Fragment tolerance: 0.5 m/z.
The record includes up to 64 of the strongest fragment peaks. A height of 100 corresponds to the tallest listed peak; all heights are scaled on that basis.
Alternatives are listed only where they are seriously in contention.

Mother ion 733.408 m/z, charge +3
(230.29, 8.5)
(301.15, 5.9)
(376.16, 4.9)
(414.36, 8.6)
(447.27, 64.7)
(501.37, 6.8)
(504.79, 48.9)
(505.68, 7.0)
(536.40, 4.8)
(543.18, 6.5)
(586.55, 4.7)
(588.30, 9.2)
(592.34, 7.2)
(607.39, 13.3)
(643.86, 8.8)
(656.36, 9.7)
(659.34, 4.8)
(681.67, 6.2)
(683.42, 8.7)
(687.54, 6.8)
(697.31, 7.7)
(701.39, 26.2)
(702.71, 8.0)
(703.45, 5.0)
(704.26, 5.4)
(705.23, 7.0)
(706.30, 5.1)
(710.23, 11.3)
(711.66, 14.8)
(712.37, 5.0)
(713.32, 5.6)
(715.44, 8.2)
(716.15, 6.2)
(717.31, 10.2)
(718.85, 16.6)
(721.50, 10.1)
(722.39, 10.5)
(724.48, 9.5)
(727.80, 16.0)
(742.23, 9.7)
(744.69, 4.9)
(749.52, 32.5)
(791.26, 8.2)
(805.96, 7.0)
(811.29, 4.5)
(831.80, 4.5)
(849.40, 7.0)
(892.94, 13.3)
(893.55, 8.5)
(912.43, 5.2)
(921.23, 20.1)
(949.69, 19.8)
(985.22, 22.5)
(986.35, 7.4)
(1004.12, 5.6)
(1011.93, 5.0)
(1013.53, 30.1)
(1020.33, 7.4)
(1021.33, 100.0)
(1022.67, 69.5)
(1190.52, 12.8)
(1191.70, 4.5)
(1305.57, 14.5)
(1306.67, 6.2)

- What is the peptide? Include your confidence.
  [TMT6plex]-ALSSLPNYDDK[TMT6plex]C[Carbamidomethyl]K[TMT6plex]
Estimated probability: 99%
Other contenders: -

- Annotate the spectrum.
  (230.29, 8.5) [unassigned]
(301.15, 5.9) [b1]
(376.16, 4.9) [y1]
(414.36, 8.6) [b2]
(447.27, 64.7) [y3²⁺]
(501.37, 6.8) [b3]
(504.79, 48.9) [y4²⁺]
(505.68, 7.0) [unassigned]
(536.40, 4.8) [y2]
(543.18, 6.5) [unassigned]
(586.55, 4.7) [unassigned]
(588.30, 9.2) [b4]
(592.34, 7.2) [unassigned]
(607.39, 13.3) [unassigned]
(643.86, 8.8) [y6²⁺]
(656.36, 9.7) [unassigned]
(659.34, 4.8) [unassigned]
(681.67, 6.2) [unassigned]
(683.42, 8.7) [b5-H2O]
(687.54, 6.8) [unassigned]
(697.31, 7.7) [unassigned]
(701.39, 26.2) [b5]
(702.71, 8.0) [unassigned]
(703.45, 5.0) [unassigned]
(704.26, 5.4) [unassigned]
(705.23, 7.0) [unassigned]
(706.30, 5.1) [unassigned]
(710.23, 11.3) [unassigned]
(711.66, 14.8) [unassigned]
(712.37, 5.0) [unassigned]
(713.32, 5.6) [unassigned]
(715.44, 8.2) [unassigned]
(716.15, 6.2) [unassigned]
(717.31, 10.2) [unassigned]
(718.85, 16.6) [unassigned]
(721.50, 10.1) [unassigned]
(722.39, 10.5) [unassigned]
(724.48, 9.5) [unassigned]
(727.80, 16.0) [unassigned]
(742.23, 9.7) [unassigned]
(744.69, 4.9) [unassigned]
(749.52, 32.5) [y8²⁺]
(791.26, 8.2) [unassigned]
(805.96, 7.0) [y9²⁺]
(811.29, 4.5) [unassigned]
(831.80, 4.5) [unassigned]
(849.40, 7.0) [y10²⁺]
(892.94, 13.3) [y11²⁺]
(893.55, 8.5) [y3]
(912.43, 5.2) [b7]
(921.23, 20.1) [unassigned]
(949.69, 19.8) [y12²⁺]
(985.22, 22.5) [unassigned]
(986.35, 7.4) [unassigned]
(1004.12, 5.6) [unassigned]
(1011.93, 5.0) [unassigned]
(1013.53, 30.1) [unassigned]
(1020.33, 7.4) [unassigned]
(1021.33, 100.0) [unassigned]
(1022.67, 69.5) [unassigned]
(1190.52, 12.8) [b9]
(1191.70, 4.5) [b9 isotope]
(1305.57, 14.5) [b10]
(1306.67, 6.2) [b10 isotope]

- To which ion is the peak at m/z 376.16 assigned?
  The peak at m/z 376.16 is assigned to y1, which represents the last residue (K), charge 1+.

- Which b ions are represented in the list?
  b1, b2, b3, b4, b5, b7, b9 and b10.

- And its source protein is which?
  Phosphatidylinositol 4,5-bisphosphate-binding protein SLM2 (SLM2, P53955), residues 552 to 564.

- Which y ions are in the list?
  y1, y2, y3, y4, y6, y8, y9, y10, y11 and y12.